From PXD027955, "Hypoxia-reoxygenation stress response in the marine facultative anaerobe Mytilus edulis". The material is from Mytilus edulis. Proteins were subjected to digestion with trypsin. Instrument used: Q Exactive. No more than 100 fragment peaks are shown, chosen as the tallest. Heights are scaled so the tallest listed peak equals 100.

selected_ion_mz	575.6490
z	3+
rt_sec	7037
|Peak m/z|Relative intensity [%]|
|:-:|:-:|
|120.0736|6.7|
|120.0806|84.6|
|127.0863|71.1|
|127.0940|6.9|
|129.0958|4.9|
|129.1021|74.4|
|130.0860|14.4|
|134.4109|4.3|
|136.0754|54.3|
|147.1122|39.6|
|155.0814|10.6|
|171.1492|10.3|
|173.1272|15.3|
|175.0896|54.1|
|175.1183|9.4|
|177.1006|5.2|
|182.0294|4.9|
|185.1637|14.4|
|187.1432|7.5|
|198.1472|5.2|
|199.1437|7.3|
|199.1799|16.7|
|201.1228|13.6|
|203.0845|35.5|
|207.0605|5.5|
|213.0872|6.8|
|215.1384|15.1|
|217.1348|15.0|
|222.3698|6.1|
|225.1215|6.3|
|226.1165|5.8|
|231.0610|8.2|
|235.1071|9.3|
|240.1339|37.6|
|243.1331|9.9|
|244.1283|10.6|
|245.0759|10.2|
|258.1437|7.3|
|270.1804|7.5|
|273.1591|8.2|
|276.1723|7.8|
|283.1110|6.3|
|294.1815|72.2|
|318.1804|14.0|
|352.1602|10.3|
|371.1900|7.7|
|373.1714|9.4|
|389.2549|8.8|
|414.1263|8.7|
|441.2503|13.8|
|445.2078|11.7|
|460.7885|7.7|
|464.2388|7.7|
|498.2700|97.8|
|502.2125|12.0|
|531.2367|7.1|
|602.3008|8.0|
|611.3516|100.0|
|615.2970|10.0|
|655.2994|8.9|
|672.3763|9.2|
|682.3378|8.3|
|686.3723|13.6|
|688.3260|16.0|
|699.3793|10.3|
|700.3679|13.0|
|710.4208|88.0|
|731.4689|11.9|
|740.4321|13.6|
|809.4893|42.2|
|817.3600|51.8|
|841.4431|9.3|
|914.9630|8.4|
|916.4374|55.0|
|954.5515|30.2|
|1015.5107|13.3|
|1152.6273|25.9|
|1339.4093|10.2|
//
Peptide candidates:
#1 AMIEKDEVVVIGFFK [high, 99%]
Modified residues: none
Molecular formula: C81H129N17O22S
Calculated monoisotopic mass: 1723.9219 Da
Error: +1.9 ppm
Matched intensity: 63%
Backbone bonds with an ion: 11 of 14
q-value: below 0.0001
Taxon: Mytilus edulis
Precursor neutral mass: 1723.925 Da
Interpreted peaks: y5 at 611.3516, y4 at 498.2700, y6 at 710.4208, immonium F at 120.0806, y1-H2O at 129.1021, y2 at 294.1815, b8 at 916.4374, a2 at 175.0896, y7 at 809.4893, y1 at 147.1122, int(EK-H2O) at 240.1339, b2 at 203.0845, y10 at 1152.6273, b6 at 688.3260, int(IE-CO) at 215.1384, y1-NH3 at 130.0860, int(IGF) at 318.1804, y3 at 441.2503, b9 at 1015.5107, int(EKDE) at 502.2125, b4 at 445.2078, int(KD) at 244.1283, int(VV-CO) at 171.1492, int(DE) at 245.0759, int(IE) at 243.1331, int(EKD) at 373.1714, y2-H2O at 276.1723, int(VIG) at 270.1804, int(VV) at 199.1437, int(EK) at 258.1437, int(IE-H2O) at 225.1215